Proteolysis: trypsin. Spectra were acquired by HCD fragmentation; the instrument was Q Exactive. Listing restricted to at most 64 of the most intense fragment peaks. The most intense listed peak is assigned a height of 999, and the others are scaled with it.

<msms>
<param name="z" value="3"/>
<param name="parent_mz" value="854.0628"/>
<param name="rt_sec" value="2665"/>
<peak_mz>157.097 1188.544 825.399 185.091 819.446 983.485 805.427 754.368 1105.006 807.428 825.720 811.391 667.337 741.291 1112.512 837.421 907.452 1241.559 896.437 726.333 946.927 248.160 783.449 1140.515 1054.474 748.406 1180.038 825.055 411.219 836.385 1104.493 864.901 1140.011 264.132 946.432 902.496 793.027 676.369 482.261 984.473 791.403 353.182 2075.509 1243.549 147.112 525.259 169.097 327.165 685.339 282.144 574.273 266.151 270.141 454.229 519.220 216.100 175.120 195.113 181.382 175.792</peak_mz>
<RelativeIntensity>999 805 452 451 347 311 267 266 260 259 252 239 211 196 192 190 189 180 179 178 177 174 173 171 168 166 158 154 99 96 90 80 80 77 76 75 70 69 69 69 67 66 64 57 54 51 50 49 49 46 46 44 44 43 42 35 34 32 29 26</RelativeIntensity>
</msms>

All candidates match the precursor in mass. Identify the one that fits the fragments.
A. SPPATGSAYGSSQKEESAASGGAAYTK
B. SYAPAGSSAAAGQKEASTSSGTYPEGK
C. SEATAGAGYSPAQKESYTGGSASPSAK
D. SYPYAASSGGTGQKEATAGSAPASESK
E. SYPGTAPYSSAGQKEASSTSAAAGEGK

A

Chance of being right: 99%
Matched peaks: {"147.11": "y1", "157.10": "a2", "169.10": "internal PA", "185.09": "b2", "195.11": "internal PP", "248.16": "y2", "264.13": "b3-H2O", "266.15": "internal PPA", "270.14": "internal PAT", "282.14": "b3", "327.17": "internal PATG", "353.18": "b4", "411.22": "y3", "454.23": "b5", "482.26": "y4", "667.34": "y7", "685.34": "y14 2+", "754.37": "y8", "825.06": "y26 3+", "825.40": "y9", "836.39": "y17 2+", "864.90": "y18 2+", "896.44": "y10", "946.43": "y19 2+", "983.49": "y11", "1104.49": "y23 2+", "1112.51": "y12", "1140.01": "y24 2+", "1140.52": "y24 2+ isotope", "1180.04": "y25-NH3 2+", "1188.54": "y25 2+", "1241.56": "y13"}